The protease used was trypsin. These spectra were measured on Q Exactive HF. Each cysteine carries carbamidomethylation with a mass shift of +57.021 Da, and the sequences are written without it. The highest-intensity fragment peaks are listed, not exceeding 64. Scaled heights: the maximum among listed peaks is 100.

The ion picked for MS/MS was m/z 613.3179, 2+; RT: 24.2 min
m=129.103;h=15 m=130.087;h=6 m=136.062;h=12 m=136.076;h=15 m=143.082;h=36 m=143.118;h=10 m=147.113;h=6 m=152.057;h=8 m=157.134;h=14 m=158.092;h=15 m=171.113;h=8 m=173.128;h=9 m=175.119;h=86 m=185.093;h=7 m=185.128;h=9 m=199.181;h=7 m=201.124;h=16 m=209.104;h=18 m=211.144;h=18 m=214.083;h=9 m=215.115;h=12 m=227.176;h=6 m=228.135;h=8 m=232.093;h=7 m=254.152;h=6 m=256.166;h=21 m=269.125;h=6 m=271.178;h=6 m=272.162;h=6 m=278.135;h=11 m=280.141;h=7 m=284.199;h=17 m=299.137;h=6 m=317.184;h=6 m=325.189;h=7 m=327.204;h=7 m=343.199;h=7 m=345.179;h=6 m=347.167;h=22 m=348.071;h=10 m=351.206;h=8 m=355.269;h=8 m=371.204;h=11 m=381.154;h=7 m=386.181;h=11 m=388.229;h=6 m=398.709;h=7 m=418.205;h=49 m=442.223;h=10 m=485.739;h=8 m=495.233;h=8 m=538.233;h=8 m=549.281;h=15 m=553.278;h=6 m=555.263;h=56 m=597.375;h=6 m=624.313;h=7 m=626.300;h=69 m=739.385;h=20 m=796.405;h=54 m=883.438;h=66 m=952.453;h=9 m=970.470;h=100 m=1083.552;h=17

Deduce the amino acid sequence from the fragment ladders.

The uncharged mass of the precursor at m/z 613.3179 (2+) is 1224.621 Da.

For the y series, read from the C-terminus and start from water plus a proton (19.018):
y1 175.119: +156.101 = R
y3 347.167: +172.048 = a gap that may be D + G (this step gives no order)
y4 418.205: +71.038 = A
y5 555.263: +137.058 = H
y6 626.300: +71.037 = A
y7 739.385: +113.085 = L/I
y8 796.405: +57.020 = G
y9 883.438: +87.033 = S
y10 970.470: +87.032 = S
y11 1083.552: +113.082 = L/I
Difference between MH+ and the last y ion: 142.08 = a mass that would fit A + A

Reading the b ions from the N-terminus, with a proton (1.007) as the start:
b2 143.082: +142.075 = a mass that would fit A + A
b3 256.166: +113.084 = L/I
b4 343.199: +87.033 = S

Partial sequence: (142.075 Da)LSSGLAHA(172.048 Da)R. I and L are not distinguished.

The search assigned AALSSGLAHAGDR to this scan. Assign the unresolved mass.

142.075 Da is AA, whose residues add up to 142.074.
172.048 Da is GD, whose residues add up to 172.048.
Its calculated mass is 1224.621 Da, and the precursor gives 1224.621.

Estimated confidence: 99%
Fragment ions: 175.119 y1, 347.167 y3, 418.205 y4, 555.263 y5, 626.300 y6, 739.385 y7, 796.405 y8, 398.709 y8²⁺, 883.438 y9, 442.223 y9²⁺, 970.470 y10, 485.739 y10²⁺, 1083.552 y11, 143.082 b2, 256.166 b3, 343.199 b4, 158.092 y1-NH3, 538.233 y5-NH3, 952.453 y10-H2O, 325.189 b4-H2O, 143.118 internal GL-CO, 157.134 internal AL-CO, 171.113 internal GL, 173.128 internal LS-CO, 185.128 internal AL, 201.124 internal LS, 209.104 internal AH, 214.083 internal SSG-H2O, 232.093 internal SSG, 254.152 internal ALS-H2O, 272.162 internal ALS, 280.141 internal AHA, 345.179 internal LSSG, 381.154 internal HAGD